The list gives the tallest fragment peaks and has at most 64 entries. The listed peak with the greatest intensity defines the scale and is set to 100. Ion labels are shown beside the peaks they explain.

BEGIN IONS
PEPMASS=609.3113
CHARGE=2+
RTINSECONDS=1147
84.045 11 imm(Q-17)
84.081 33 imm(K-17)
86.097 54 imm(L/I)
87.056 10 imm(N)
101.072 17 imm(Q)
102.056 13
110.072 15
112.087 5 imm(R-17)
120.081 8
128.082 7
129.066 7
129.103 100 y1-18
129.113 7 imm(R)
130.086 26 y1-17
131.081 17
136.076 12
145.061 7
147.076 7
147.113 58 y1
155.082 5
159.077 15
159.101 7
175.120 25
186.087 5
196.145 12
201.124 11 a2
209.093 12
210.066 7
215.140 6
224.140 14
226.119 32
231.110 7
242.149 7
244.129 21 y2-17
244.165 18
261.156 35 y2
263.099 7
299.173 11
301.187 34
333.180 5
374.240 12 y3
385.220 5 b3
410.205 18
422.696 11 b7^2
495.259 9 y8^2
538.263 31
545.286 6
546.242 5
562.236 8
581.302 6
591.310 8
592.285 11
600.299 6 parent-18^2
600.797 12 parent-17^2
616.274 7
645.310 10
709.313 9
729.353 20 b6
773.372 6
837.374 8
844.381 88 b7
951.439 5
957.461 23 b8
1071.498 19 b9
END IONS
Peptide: LDRTQDDLNK - 99%
Modifications: none
Molecular formula: C49H84N16O20
Mass error: +2.7 ppm
Bonds covered: 6 of 9
Species: Caenorhabditis elegans
Observed mass: 1216.608 Da
Residues whose order the peaks leave open: L1-D2, T4-D6

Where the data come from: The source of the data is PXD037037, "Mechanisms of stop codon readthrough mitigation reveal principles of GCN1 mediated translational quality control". Organisms in this study: Caenorhabditis elegans and Homo sapiens. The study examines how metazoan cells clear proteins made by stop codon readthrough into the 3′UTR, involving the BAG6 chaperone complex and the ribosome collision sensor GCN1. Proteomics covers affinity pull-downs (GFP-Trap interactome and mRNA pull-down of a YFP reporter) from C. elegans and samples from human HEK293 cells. The digestion used trypsin. Instrument: Q Exactive HF; fragmentation: HCD.